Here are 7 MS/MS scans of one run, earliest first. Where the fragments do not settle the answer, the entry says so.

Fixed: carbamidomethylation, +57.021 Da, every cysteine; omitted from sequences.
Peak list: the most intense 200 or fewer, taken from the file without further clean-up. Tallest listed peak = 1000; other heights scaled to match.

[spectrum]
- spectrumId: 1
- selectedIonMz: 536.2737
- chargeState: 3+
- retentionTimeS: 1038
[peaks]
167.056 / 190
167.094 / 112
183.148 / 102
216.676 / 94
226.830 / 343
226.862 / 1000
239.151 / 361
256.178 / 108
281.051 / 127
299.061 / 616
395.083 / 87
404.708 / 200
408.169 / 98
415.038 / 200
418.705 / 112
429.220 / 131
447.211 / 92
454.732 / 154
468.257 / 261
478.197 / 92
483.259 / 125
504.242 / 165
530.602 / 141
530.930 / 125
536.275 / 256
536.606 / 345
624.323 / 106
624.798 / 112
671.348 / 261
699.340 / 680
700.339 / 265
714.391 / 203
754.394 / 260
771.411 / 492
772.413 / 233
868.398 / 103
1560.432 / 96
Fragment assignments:
mz,ion
714.39,y6
771.41,y7
454.73,y8^2
256.18,b2
468.26,b4
699.34,b7
418.71,b8^2
447.21,b9^2
504.24,b10^2
754.39,y7-NH3
239.15,b2-NH3
671.35,a7
530.60,precursor-NH3^3
536.28,precursor^3
429.22,int. GNTR
536.61,precursor^3 13C
700.34,b7 13C
772.41,y7 13C
Hits: {"VRPDSSGHGNTRPIN": "90%"}
Molecular formula: C65H107N25O23 | Calculated mass: 1605.7972 Da | Bonds covered: 6 of 14 | Measured neutral mass: 1605.799 Da

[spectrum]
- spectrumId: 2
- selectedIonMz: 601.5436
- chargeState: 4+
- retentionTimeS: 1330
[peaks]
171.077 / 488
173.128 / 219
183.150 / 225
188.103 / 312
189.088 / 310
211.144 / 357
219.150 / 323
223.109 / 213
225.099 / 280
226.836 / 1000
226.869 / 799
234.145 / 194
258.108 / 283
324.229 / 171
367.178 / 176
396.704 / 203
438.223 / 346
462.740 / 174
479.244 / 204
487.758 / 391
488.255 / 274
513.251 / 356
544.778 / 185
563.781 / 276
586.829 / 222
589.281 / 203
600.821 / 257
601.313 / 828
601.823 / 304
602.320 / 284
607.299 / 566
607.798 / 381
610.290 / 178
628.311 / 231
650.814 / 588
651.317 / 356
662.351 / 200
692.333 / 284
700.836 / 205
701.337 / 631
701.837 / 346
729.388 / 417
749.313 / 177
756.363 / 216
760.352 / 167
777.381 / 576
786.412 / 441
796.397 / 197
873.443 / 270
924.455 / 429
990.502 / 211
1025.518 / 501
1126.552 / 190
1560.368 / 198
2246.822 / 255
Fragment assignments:
mz,ion
234.15,y2
662.35,y7
777.38,y8
924.46,y9
462.74,y9^2
1025.52,y10
513.25,y10^2
1126.55,y11
563.78,y11^2
607.30,y12^2
650.81,y13^2
701.34,y14^2
189.09,b2
628.31,b6
756.36,b7
760.35,y8-NH3
692.33,y14-H2O^2
171.08,b2-H2O
258.11,b3-H2O
610.29,b6-H2O
225.10,int. SH
607.80,y12^2 13C
651.32,y13^2 13C
701.84,y14^2 13C
Hits: {"TSSHSKQFVTSSTTFN(deam)RGGSASK": "95%"}
Molecular formula: C100H159N31O38 | Calculated mass: 2402.1462 Da | Bonds covered: 12 of 22 | Measured neutral mass: 2402.145 Da

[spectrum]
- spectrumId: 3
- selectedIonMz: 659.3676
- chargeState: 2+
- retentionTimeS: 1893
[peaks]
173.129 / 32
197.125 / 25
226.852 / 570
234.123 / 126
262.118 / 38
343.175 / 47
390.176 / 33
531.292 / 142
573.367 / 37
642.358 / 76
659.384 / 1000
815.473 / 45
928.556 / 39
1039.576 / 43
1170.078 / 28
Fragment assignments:
mz,ion
573.37,y5
815.47,y7
928.56,y8
262.12,b2
390.18,b3
234.12,a2
Hits: {"NFQLNQLQGKK": "90%"}
Molecular formula: C58H96N18O17 | Calculated mass: 1316.7201 Da | Bonds covered: 4 of 10 | Measured neutral mass: 1316.721 Da

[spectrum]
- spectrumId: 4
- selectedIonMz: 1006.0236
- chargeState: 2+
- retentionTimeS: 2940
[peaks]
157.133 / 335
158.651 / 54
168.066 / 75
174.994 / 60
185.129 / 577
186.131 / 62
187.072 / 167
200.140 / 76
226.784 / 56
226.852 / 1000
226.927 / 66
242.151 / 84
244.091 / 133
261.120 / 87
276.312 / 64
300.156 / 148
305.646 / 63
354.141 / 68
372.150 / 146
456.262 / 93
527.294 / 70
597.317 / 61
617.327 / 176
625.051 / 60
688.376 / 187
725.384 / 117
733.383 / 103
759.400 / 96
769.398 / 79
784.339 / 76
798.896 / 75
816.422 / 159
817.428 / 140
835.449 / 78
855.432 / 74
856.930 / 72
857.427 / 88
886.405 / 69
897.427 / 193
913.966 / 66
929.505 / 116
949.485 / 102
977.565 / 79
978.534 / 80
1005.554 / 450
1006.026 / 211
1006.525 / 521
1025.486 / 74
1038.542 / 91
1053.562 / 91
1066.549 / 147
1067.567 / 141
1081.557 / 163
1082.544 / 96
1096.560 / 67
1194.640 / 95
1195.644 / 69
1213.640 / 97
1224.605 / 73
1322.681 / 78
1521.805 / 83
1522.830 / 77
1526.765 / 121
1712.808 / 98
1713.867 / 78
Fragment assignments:
mz,ion
617.33,y6
688.38,y7
759.40,y8
816.42,y9
929.51,y10
1066.55,y11
1213.64,y12
1526.77,y15
1712.81,y17
856.93,y17^2
185.13,b2
1081.56,b10
1194.64,b11
1322.68,b13
1521.81,b15
157.13,a2
242.15,int. AIG
244.09,int. GEG
300.16,int. IGE
372.15,int. GEGQ
186.13,b2 13C
817.43,y9 13C
857.43,y17^2 13C
1195.64,b11 13C
Hits: {"IAIGEGQQFHLGAAKQAGDV at M+1": "99%"}
Molecular formula: C88H140N26O28 | Calculated mass: 2009.0330 Da | Bonds covered: 11 of 19 | Taxon: Equus caballus | Measured neutral mass: 2010.033 Da (M+1 peak)

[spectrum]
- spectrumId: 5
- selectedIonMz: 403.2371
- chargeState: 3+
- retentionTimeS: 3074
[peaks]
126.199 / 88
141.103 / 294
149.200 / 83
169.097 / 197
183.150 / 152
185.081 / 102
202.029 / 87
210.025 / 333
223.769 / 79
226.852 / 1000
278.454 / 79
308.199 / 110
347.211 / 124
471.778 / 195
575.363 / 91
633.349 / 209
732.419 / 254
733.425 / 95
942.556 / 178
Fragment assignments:
mz,ion
633.35,y5
732.42,y6
942.56,y8
471.78,y8^2
169.10,b2
141.10,a2
308.20,int. PPL
733.43,y6 13C
Hits: {"PAPPLVACVKR": "90%"}
Molecular formula: C54H94N16O13S | Calculated mass: 1206.6907 Da | Bonds covered: 4 of 10 | Measured neutral mass: 1206.689 Da

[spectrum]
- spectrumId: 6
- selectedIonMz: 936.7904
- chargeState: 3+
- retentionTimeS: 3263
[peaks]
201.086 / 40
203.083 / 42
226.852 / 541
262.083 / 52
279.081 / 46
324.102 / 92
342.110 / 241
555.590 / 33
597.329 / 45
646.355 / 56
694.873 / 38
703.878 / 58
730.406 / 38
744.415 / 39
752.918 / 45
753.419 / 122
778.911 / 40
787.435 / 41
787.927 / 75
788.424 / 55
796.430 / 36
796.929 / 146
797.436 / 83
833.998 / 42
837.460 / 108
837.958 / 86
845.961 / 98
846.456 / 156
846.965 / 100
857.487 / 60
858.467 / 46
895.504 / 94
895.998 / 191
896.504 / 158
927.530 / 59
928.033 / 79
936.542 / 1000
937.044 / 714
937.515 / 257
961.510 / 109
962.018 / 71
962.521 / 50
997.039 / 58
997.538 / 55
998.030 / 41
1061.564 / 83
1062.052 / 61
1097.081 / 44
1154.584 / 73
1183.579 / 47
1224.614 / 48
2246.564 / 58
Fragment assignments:
mz,ion
342.11,y2
857.49,b8
646.36,b12^2
703.88,b13^2
753.42,b14^2
796.93,b15^2
846.46,b16^2
896.00,b17^2
961.51,b18^2
997.04,b19^2
1061.56,b20^2
1097.08,b21^2
1154.58,b22^2
324.10,y2-H2O
694.87,b13-H2O^2
744.42,b14-H2O^2
787.93,b15-H2O^2
837.46,b16-H2O^2
1224.61,b24-H2O^2
201.09,int. AE
788.42,b15-H2O^2 13C
797.44,b15^2 13C
837.96,b16-H2O^2 13C
846.97,b16^2 13C
896.50,b17^2 13C
962.02,b18^2 13C
962.52,b18^2 13C2
997.54,b19^2 13C
Hits: {"SIDRLSGKPTHVN(deam)VSVVMAEADGTCY at M+1": "90%"}
Molecular formula: C118H191N33O42S2 | Calculated mass: 2806.3266 Da | Bonds covered: 13 of 25 | Measured neutral mass: 2807.349 Da (M+1 peak)

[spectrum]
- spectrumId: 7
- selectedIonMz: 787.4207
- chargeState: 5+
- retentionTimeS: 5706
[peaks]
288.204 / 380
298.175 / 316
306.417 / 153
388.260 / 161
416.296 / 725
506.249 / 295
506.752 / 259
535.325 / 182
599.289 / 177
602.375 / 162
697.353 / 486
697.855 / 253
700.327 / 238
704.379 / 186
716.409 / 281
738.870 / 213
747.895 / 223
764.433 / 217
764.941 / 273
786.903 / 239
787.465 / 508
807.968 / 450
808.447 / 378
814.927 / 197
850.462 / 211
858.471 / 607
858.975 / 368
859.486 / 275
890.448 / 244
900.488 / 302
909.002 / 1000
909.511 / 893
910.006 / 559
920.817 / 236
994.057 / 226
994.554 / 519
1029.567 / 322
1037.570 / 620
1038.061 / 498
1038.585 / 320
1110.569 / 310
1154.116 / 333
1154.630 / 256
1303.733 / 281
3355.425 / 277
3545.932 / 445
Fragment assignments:
mz,ion
416.30,y3
716.41,y6
764.43,y13^2
807.97,y14^2
858.47,y15^2
909.00,y16^2
994.06,y18^2
1037.57,y19^2
1110.57,b31^3
900.49,y16-NH3^2
298.18,b3-H2O
704.38,b13-H2O^2
747.90,b14-H2O^2
764.94,y13^2 13C
858.98,y15^2 13C
909.51,y16^2 13C
910.01,y16^2 13C2
994.55,y18^2 13C
Hits: {"LTTPTYGDLNHLVSLTMSGITTSLRFPGQLNADLRK at M+2": "75%", "LTTPTYGDLN(deam)HLVSLTMSGITTSLRFPGQLNADLRK at M+1": "15%"}
Taxon: Equus caballus | Measured neutral mass: 3932.067 Da (M+2 peak)

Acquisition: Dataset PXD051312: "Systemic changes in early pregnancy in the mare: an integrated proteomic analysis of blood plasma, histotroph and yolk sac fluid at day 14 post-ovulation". Sample species: Equus caballus. Conditions of this sample: health: non-pregnant; time: day 14 post-ovulation. Enzymatic digestion was performed using trypsin. Fragmentation mode: HCD.